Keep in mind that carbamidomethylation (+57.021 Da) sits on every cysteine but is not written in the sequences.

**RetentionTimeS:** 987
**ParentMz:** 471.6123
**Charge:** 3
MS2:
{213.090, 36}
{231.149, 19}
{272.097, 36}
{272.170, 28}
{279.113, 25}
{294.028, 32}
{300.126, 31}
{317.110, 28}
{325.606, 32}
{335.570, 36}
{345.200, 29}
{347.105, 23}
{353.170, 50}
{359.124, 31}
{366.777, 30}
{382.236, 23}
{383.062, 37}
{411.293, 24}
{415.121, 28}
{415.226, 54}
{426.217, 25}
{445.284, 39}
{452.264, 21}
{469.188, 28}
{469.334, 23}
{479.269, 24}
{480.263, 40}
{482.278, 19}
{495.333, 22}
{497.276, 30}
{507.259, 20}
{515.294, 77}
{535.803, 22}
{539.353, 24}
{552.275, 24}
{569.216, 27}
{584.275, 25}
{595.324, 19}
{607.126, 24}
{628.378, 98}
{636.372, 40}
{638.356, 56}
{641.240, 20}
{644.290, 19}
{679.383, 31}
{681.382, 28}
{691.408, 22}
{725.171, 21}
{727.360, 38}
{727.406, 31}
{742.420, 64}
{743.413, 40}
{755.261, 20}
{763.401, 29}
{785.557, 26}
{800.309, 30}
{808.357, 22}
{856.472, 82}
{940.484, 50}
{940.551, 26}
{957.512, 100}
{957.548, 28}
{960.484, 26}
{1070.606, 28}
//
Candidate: KTLITNNLDKPR
Estimated confidence: 0.99
Modifications: none | Formula: C61H109N19O19 | Monoisotopic mass: 1411.8147 Da | Intensity explained: 27% | Cleavages seen: 7 of 11 | Observed mass: 1411.815 Da | Residues whose order the peaks leave open: K1-L3, D9-K10, P11-R12
Annotation:
  272.170 y2
  515.294 y4
  535.803 y9 2+
  539.353 b5-H2O
  628.378 y5
  742.420 y6
  856.472 y7
  940.484 y8-NH3
  957.512 y8
  1070.606 y9

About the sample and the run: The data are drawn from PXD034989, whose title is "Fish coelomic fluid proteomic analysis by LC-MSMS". Proteins were digested with trypsin. Instrument: timsTOF Pro.